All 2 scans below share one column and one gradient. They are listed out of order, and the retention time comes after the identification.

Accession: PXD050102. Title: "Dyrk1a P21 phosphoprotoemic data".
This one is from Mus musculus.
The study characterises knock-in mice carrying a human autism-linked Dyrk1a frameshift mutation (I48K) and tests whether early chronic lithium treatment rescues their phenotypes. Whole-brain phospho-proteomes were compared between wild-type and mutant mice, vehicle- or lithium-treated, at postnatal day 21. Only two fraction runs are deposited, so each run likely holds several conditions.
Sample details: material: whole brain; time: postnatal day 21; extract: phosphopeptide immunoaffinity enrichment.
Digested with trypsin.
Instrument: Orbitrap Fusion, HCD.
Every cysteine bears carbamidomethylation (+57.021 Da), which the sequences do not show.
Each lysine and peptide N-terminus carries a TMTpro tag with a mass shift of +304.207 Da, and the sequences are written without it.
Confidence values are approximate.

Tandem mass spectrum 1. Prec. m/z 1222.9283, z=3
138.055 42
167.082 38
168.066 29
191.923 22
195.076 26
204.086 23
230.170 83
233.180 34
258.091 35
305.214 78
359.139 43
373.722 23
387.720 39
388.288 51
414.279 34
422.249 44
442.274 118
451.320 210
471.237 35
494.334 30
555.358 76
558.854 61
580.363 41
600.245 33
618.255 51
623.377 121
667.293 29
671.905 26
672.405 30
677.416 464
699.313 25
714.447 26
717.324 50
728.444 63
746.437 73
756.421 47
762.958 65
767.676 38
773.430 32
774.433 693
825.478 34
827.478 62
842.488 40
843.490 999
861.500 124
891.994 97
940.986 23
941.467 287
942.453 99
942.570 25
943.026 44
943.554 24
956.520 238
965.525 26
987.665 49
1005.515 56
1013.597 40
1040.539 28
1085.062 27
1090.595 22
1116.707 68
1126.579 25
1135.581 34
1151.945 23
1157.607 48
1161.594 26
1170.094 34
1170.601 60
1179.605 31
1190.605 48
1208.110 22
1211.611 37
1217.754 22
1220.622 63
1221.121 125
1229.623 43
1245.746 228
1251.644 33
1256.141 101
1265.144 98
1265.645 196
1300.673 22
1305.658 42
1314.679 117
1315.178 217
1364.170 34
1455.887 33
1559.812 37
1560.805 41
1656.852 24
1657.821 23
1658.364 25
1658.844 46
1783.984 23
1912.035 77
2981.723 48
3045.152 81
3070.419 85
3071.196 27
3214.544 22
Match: HIKEEPLS(ph)EEEPCTSTAVPS(ph)PEK
Estimated confidence: 99%
Fragment assignments: internal-PC (258.091); whole tag (305.214); internal-PCT (359.139); y4-H3PO4++ (373.722); a1+ (414.279); y5-H3PO4++ (422.249); b1+ (442.274); y1+ (451.320); y5++ (471.237); b3++ (494.334); b2+ (555.358); b4++ (558.854); y2+ (580.363); internal-PCTSTA (618.255); b5++ (623.377); b6++ (671.905); b6++ iso1 (672.405); y3+ (677.416); b7++ (728.444); y4-H3PO4+ (746.437); b8-H3PO4++ (762.958); b9-H3PO4++ (827.478); y5-H3PO4+ (843.490); b10-H3PO4++ (891.994); b10++ (940.986); y5+ (941.467); b11-H3PO4++ (956.520); b3+ (987.665); b11++ (1005.515); y7-H3PO4+ (1013.597); y6+ (1040.539); b13-H3PO4++ (1085.062); b4+ (1116.707); b14-H3PO4++ (1135.581); a5+ (1217.754); b16-H3PO4++ (1229.623); b5+ (1245.746); b17-H3PO4++ (1265.144); b17-H3PO4++ iso1 (1265.645); b18-H3PO4++ (1314.679); b18-H3PO4++ iso1 (1315.178); b7+ (1455.887); y12-H3PO4+ (1559.812); y12-H3PO4+ iso1 (1560.805); b11-H3PO4+ (1912.035); b21-NH3+ (3070.419)
RT: 76.0 min

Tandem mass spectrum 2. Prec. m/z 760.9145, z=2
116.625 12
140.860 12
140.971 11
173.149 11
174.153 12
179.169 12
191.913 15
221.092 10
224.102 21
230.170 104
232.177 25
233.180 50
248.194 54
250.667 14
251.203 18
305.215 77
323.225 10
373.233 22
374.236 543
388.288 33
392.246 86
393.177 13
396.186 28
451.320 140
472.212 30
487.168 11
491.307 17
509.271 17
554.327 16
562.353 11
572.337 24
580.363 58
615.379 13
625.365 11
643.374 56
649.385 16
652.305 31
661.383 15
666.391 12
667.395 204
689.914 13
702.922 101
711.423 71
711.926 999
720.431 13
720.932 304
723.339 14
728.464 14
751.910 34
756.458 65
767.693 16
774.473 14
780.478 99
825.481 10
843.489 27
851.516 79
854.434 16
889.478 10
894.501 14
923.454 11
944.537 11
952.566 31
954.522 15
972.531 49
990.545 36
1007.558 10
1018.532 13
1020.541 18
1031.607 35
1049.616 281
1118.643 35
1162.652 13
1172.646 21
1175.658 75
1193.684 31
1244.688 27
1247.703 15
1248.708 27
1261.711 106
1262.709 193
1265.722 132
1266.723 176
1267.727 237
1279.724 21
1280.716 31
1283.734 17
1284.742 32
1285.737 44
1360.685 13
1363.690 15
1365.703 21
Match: S(ph)PTALSEK
Estimated confidence: 99%
Fragment assignments: whole tag (305.215); y1+ (451.320); b1+ (472.212); y2-H2O+ (562.353); b3-H3PO4+ (572.337); y2+ (580.363); b4-H3PO4+ (643.374); y3-H2O+ (649.385); b3-H2O+ (652.305); y3+ (667.395); precursor-H3PO4++ (711.926); b4-H2O+ (723.339); precursor-H2O++ (751.910); b5-H3PO4+ (756.458); y4+ (780.478); b6-H3PO4+ (843.489); y5+ (851.516); b5+ (854.434); b6-H2O+ (923.454); y6+ (952.566); b7-H3PO4+ (972.531); y7-H2O+ (1031.607); y7+ (1049.616)
RT: 61.4 min